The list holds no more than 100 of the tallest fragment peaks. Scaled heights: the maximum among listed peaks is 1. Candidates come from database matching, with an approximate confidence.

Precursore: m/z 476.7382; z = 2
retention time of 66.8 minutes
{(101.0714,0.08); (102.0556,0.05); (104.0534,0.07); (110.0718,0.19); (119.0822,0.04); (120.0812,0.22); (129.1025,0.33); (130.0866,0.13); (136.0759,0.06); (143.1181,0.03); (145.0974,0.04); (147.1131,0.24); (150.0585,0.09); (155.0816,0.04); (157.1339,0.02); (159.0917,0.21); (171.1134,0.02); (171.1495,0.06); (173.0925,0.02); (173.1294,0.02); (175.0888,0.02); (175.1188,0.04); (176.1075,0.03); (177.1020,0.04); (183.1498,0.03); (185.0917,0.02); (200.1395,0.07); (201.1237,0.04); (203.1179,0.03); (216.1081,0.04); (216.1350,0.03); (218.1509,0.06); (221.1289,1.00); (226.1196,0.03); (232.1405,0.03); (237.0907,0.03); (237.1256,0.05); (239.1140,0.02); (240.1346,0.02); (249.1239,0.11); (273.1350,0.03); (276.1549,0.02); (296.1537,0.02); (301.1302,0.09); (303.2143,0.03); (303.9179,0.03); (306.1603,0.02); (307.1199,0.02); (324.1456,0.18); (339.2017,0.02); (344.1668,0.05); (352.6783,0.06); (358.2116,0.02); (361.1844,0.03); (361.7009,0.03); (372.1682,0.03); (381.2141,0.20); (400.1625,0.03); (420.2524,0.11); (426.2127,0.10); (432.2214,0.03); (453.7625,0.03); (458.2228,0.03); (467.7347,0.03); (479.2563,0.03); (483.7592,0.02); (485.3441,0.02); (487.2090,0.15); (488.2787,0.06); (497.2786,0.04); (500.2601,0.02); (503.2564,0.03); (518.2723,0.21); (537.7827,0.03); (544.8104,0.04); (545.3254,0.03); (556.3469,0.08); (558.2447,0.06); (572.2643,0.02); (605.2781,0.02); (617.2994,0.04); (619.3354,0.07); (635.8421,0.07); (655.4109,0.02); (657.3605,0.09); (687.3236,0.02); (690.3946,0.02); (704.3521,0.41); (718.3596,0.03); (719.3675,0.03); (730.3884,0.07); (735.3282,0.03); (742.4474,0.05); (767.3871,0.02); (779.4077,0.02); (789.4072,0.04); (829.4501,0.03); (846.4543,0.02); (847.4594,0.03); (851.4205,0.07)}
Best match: TFGEEIEK
Assignment confidence: 0.90
Mods: none
Chemical formula: C42H65N9O16
Precursor mass error: +7.3 ppm
Explained intensity: 41%
Cleavages seen: 4 of 7
Protein match: Protein Mx1 (Mx1, Q3UD61)
Protein's organism: Mus musculus
Neutral mass: 951.462 Da
Order not shown by the fragments: G3-I6
Interpreted peaks: 102.06 (imm E), 120.08 (imm F), 129.10 (y1-H2O), 130.09 (y1-NH3), 147.11 (y1), 221.13 (a2), 249.12 (b2), 276.15 (y2), 344.17 (y6-NH3++), 352.68 (y6++), 426.21 (y7++), 467.73 (precursor-H2O++), 687.32 (y6-NH3), 704.35 (y6), 851.42 (y7)

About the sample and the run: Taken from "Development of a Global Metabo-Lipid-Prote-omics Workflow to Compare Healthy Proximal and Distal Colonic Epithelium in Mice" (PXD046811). Sample species: Mus musculus. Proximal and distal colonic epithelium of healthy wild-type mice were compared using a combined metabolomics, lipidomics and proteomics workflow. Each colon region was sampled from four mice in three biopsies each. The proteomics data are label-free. The sample: genotype: wild type; health: healthy. Proteins were proteolysed with trypsin. Instrument: Q Exactive HF-X, HCD.